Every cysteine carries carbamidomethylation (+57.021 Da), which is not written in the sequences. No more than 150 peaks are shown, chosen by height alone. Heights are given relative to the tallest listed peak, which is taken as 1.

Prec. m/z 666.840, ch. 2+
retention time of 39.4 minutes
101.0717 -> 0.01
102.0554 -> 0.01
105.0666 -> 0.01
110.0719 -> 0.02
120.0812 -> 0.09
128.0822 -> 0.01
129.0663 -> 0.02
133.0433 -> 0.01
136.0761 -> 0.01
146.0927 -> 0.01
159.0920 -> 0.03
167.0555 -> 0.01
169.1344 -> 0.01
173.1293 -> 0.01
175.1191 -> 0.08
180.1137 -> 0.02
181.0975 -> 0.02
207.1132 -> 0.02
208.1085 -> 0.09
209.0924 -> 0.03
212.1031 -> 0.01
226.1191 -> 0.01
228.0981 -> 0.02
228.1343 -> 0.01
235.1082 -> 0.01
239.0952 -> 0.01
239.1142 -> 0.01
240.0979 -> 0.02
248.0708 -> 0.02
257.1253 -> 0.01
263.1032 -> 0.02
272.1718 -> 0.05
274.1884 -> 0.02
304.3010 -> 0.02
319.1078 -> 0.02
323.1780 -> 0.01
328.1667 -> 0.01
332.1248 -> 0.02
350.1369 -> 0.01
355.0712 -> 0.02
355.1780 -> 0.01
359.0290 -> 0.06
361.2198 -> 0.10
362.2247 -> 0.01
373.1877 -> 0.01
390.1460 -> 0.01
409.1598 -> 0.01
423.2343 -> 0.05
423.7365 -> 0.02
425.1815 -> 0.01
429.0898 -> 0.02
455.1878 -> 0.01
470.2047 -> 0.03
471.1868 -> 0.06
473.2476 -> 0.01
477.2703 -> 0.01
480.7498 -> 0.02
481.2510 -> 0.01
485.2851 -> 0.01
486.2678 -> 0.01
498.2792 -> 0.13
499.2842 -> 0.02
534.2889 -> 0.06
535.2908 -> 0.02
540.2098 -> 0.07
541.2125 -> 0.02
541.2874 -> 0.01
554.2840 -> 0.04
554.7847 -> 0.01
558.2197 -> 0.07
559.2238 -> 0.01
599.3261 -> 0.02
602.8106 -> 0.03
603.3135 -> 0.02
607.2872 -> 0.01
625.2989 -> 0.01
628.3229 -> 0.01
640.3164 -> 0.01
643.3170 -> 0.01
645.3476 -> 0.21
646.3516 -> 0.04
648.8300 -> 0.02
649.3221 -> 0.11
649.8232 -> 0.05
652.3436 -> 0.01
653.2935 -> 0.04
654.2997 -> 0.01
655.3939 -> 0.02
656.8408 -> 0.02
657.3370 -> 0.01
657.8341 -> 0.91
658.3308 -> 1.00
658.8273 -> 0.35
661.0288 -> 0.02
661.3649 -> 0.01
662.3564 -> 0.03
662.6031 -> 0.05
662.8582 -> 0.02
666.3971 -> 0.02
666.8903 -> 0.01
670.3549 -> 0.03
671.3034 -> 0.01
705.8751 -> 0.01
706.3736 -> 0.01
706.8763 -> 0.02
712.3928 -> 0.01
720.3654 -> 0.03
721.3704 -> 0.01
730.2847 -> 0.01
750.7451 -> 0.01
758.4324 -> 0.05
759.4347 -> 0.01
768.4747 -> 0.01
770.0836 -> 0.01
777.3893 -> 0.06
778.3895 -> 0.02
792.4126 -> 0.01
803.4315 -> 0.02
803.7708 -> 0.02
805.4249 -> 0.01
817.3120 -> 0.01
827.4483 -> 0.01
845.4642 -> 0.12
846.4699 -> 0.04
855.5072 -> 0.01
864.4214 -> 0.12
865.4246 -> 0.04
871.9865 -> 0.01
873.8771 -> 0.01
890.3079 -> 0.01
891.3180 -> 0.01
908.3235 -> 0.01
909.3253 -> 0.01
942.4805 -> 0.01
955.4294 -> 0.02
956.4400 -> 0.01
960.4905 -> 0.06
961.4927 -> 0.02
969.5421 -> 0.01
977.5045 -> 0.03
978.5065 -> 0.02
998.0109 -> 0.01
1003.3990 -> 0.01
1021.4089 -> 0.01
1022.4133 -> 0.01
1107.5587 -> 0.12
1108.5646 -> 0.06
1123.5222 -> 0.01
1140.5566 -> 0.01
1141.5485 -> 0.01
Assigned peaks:
658.33  precursor-NH3++
657.83  precursor-H2O++
658.83  precursor-NH3++ isotope
645.35  y5
498.28  y4
1107.56  y9
845.46  y7
361.22  y3
208.11  b2-H2O
120.08  imm. F
175.12  y1
558.22  b5-NH3
960.49  y8
1108.56  y9 isotope
471.19  b4-NH3
758.43  y6
423.23  y7++
554.28  y9++
846.47  y7 isotope
646.35  y5 isotope
470.20  b4-H2O
602.81  y10++
209.09  b2-NH3
263.10  int. FD
499.28  y4 isotope
480.75  y8++
961.49  y8 isotope
332.12  int. FDS-H2O
110.07  imm. H
603.31  y10++ isotope
274.19  y2
955.43  b8-NH3
423.74  y7++ isotope
481.25  y8++ isotope
759.43  y6 isotope
350.14  int. FDS
323.18  y5++
956.44  b8-NH3 isotope
235.11  int. FD-CO
554.78  y9++ isotope
1140.56  b10-H2O
628.32  y5-NH3
559.22  b5-NH3 isotope
101.07  a1
942.48  y8-H2O
373.19  b3
671.30  b6-NH3
827.45  y7-H2O
362.22  y3 isotope
355.18  b3-H2O
226.12  b2
Potential peptides:
* QPFDSIFHSVR, almost certain
Modifications: none
Formula: C61H89N17O17
Calculated monoisotopic mass: 1331.6622 Da
Explained intensity: 70%
Cleavages seen: 10 of 10
Species: Homo sapiens
Precursor neutral mass: 1331.665 Da
Order taken from the database: none

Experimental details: Sampled organism(s): Homo sapiens. Sample conditions: strain: U2OS; material: cells; method: Q Exactive HF; fraction: F5. The digest was prepared with trypsin. Acquired with HCD fragmentation.